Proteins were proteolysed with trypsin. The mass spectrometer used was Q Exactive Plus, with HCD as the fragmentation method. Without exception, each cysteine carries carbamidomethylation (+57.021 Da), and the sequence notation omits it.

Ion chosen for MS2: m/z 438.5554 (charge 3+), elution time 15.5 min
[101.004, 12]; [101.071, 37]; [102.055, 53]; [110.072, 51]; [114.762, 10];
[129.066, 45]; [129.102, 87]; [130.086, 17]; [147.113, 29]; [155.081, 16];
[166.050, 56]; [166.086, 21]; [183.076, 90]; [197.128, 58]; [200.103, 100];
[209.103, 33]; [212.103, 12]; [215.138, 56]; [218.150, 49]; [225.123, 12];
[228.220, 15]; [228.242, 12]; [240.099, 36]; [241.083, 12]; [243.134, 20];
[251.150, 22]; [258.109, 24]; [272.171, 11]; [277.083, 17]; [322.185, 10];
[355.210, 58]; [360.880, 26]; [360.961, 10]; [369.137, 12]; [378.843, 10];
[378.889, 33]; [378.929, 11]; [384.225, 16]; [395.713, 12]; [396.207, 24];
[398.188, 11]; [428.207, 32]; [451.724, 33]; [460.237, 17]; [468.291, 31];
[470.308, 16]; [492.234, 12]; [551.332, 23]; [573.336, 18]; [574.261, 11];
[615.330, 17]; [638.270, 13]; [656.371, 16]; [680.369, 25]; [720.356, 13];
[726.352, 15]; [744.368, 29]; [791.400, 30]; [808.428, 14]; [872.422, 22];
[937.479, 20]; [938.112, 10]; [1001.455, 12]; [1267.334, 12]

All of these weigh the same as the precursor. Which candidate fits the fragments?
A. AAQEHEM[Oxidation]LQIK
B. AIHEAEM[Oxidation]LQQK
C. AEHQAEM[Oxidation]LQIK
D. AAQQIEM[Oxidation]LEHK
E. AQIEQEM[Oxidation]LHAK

(E)

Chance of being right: 99%
Peak identities:
101.071  imm(Q)
102.055  imm(E)
110.072  imm(H)
129.102  y1-H2O
130.086  y1-NH3
147.113  y1
183.076  b2-NH3
200.103  b2
218.150  y2
322.185  internal-LHA
355.210  y3
428.207  y7-NH3++
468.291  y4
492.234  y8-H2O++
551.332  y5-CH4SO
615.330  y5
680.369  y6-CH4SO
726.352  y6-H2O
744.368  y6
808.428  y7-CH4SO
872.422  y7
1001.455  y8